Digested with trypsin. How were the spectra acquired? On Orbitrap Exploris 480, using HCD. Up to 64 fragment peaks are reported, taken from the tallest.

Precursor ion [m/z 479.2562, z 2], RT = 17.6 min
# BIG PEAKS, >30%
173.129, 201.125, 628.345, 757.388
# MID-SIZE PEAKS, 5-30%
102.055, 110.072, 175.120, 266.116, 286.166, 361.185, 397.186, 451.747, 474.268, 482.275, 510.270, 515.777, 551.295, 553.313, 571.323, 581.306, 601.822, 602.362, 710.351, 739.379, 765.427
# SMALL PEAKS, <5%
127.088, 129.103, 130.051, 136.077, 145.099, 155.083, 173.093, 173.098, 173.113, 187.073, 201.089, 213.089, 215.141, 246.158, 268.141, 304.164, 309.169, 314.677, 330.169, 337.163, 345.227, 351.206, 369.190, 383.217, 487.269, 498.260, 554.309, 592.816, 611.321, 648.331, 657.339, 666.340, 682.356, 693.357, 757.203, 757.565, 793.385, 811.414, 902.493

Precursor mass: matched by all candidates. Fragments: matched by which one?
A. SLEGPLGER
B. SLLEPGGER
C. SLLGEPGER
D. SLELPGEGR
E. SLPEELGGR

The peptide is SLEGPLGER (A). Matched b and y ion counts: 11 for A, 5 for B, 5 for C, 7 for D and 3 for E.

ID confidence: near certain, 99%
Assigned peaks: 102.06: imm. E; 127.09: internal-GP-CO; 155.08: internal-GP; 173.13: a2; 175.12: y1; 187.07: internal-EG; 201.13: b2; 286.17: y5 2+; 304.16: y2; 314.68: y6 2+; 330.17: b3; 361.19: y3; 474.27: y4; 553.31: y5-H2O; 571.32: y5; 611.32: y6-NH3; 628.35: y6; 739.38: y7-H2O; 757.39: y7